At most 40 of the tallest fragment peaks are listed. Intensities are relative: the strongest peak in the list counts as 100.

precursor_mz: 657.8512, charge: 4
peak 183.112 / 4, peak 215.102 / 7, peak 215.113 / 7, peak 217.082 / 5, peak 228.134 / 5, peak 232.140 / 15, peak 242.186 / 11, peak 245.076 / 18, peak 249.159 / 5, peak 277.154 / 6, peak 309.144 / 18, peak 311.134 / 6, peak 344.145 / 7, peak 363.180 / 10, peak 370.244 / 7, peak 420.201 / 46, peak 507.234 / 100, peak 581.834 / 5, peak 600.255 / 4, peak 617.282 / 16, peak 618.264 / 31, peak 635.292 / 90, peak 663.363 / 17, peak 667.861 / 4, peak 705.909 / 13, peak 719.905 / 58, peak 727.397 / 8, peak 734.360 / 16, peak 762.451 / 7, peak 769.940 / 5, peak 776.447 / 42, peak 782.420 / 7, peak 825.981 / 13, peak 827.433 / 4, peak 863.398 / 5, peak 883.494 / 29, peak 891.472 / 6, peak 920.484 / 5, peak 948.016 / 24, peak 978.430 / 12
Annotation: 232.140 (y2 +GR), 363.180 (y3 +M), 420.201 (y4 +G), 507.234 (y5 +S), 635.292 (y6 +Q), 734.360 (y7 +V), 863.398 (y8 +E), 978.430 (y9 +D), 242.186 (b2 +LK), 370.244 (b3 +Q), 727.397 (b6 +ELD), 581.834 (b10²⁺), 663.363 (b11²⁺ +Y), 719.905 (b12²⁺ +L), 776.447 (b13²⁺ +I), 825.981 (b14²⁺ +V), 883.494 (b15²⁺ +D), 948.016 (b16²⁺ +E), 215.113 (y2-NH3), 617.282 (y6-H2O), 618.264 (y6-NH3), 309.144 (y6-H2O²⁺), 215.102 (int. VD), 217.082 (int. DE-CO), 228.134 (int. VQ), 245.076 (int. DE), 249.159 (int. IY-CO), 277.154 (int. IY), 344.145 (int. VDE)
First choice: LKQELDKHGIYLIVDEVQSGMGR
ID confidence: near certain, 99%
Not ruled out: nothing close
PTMs: none | Chemical formula: C115H190N32O36S | Calculated monoisotopic mass: 2627.3741 Da | Precursor mass error: +0.6 ppm | Share of listed intensity explained: 90% | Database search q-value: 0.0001 | Source protein: 4-aminobutyrate aminotransferase (COPRO5265_1072, B5Y9D6) | Protein's organism: Coprothermobacter proteolyticus | Observed mass: 2627.376 Da

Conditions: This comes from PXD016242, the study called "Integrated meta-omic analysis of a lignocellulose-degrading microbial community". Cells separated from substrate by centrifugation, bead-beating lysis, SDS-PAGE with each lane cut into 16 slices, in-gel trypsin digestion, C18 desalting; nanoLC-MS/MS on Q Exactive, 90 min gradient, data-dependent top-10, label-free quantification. Sample conditions: organism: SEM1b microbial consortium (Ruminiclostridium thermocellum, Coprothermobacter proteolyticus, Methanothermobacter thermautotrophicus and others); material: cells from culture; medium: spruce cellulose medium; time: 18 h. Protein digestion was performed with trypsin. The spectra come from Q Exactive, and fragmentation was by HCD.